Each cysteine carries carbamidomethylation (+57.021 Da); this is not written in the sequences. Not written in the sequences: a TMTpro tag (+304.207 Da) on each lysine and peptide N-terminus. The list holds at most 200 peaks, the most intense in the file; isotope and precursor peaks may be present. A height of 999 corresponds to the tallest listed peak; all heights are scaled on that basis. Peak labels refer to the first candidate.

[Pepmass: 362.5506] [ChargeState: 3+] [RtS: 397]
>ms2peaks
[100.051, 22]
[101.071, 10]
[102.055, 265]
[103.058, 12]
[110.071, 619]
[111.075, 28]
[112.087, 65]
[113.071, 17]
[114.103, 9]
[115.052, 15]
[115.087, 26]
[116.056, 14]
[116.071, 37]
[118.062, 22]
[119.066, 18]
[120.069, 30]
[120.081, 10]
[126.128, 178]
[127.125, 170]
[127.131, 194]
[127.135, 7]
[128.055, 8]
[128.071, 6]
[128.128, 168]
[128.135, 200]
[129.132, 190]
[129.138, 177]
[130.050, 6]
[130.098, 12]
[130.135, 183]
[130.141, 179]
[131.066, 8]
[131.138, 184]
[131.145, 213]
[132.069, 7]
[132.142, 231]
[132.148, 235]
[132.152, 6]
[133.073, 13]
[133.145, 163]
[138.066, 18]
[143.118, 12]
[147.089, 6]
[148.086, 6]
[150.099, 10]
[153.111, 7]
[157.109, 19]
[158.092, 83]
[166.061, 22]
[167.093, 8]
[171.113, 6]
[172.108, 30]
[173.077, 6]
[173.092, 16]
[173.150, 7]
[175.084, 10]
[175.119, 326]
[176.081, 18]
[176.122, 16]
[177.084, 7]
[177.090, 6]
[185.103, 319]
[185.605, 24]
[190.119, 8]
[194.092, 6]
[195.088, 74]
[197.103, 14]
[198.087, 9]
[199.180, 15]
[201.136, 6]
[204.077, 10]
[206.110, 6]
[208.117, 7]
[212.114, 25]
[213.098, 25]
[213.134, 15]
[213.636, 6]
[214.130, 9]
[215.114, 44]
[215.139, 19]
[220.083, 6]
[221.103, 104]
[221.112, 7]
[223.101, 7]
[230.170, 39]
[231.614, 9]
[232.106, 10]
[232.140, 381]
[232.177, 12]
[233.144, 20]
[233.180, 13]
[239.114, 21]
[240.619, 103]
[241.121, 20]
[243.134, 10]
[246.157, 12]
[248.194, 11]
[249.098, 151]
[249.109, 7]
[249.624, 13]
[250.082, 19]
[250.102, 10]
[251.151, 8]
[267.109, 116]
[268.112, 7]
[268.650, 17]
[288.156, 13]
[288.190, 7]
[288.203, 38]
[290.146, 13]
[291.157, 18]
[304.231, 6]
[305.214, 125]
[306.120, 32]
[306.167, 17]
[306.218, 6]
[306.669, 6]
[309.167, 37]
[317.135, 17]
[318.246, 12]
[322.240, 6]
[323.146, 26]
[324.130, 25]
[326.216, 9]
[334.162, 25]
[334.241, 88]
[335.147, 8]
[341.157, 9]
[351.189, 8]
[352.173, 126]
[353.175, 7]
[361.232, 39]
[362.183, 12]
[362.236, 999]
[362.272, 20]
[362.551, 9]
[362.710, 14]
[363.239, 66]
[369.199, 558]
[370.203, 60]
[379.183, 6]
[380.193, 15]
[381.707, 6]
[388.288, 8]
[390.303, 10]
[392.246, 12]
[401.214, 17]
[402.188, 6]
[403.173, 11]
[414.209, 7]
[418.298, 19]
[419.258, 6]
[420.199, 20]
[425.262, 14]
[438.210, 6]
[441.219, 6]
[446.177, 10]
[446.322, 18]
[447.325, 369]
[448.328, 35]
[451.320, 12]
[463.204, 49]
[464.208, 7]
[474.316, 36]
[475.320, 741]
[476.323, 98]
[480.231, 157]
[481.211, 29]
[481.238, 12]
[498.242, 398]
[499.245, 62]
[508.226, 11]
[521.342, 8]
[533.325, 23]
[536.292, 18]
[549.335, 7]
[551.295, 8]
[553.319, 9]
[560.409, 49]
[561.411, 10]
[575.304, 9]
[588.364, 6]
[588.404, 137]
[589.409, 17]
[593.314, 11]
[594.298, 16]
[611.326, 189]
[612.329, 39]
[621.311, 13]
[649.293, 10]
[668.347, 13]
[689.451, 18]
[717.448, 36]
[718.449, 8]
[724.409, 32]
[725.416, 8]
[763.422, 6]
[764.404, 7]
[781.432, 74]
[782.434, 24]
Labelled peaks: 102.055 -> E immonium, 103.058 -> E immonium isotope, 110.071 -> H immonium, 111.075 -> H immonium isotope, 112.087 -> R-NH3 immonium, 126.128 -> reporter ion, 127.125 -> reporter ion, 127.131 -> reporter ion, 127.135 -> reporter ion, 128.128 -> reporter ion, 128.135 -> reporter ion, 129.132 -> reporter ion, 129.138 -> reporter ion, 130.135 -> reporter ion, 130.141 -> reporter ion, 131.138 -> reporter ion, 131.145 -> reporter ion, 132.142 -> reporter ion, 132.148 -> reporter ion, 132.152 -> reporter ion, 133.145 -> reporter ion, 157.109 -> y1-H2O, 158.092 -> y1-NH3, 167.093 -> int HG-CO, 175.119 -> y1, 176.122 -> y1 isotope, 185.103 -> y3++, 185.605 -> y3++ isotope, 195.088 -> int HG, 214.130 -> y2-H2O, 215.114 -> y2-NH3, 215.139 -> int LE-CO, 232.140 -> y2, 233.144 -> y2 isotope, 239.114 -> int EH-CO, 240.619 -> y4-H2O++, 241.121 -> y4-H2O++ isotope, 243.134 -> int LE, 249.098 -> int EH-H2O, 249.624 -> y4++, 267.109 -> int EH, 268.112 -> int EH isotope, 305.214 -> whole tag, 306.120 -> int EHG-H2O, 306.167 -> y5++, 306.218 -> whole tag isotope, 306.669 -> y5++ isotope, 324.130 -> int EHG, 334.241 -> a1, 351.189 -> y3-H2O, 352.173 -> y3-NH3, 353.175 -> y3-NH3 isotope, 362.183 -> int LEH-H2O, 362.551 -> parent+++, 369.199 -> y3, 370.203 -> y3 isotope, 380.193 -> int LEH, 447.325 -> a2, 448.328 -> a2 isotope, 475.320 -> b2, 476.323 -> b2 isotope, 480.231 -> y4-H2O, 481.211 -> y4-NH3, 481.238 -> y4-H2O isotope, 498.242 -> y4, 499.245 -> y4 isotope, 560.409 -> a3, 561.411 -> a3 isotope, 588.404 -> b3, 589.409 -> b3 isotope, 593.314 -> y5-H2O, 594.298 -> y5-NH3, 611.326 -> y5, 612.329 -> y5 isotope, 689.451 -> a4, 717.448 -> b4, 718.449 -> b4 isotope, 724.409 -> y6, 725.416 -> y6 isotope
Proposed peptides: {"GLLEHGR": 0.99}
Monoisotopic mass: 1084.6314 Da
Mass error: -1.3 ppm
Explained intensity: 76%
Bonds covered: 6 of 6
Organism: Mus musculus

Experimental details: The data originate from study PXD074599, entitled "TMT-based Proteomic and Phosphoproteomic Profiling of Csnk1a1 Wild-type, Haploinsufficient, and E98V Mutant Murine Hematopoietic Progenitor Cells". Sample from Mus musculus. Recorded for this sample: material: hematopoietic progenitor cells; extract: total proteome; mixed genotypes: Csnk1a1 wild type, heterozygous floxed, haploinsufficient, E98V mutant; fraction: 28. Protein digestion was performed with trypsin. Data were collected with HCD fragmentation on Orbitrap Exploris 480.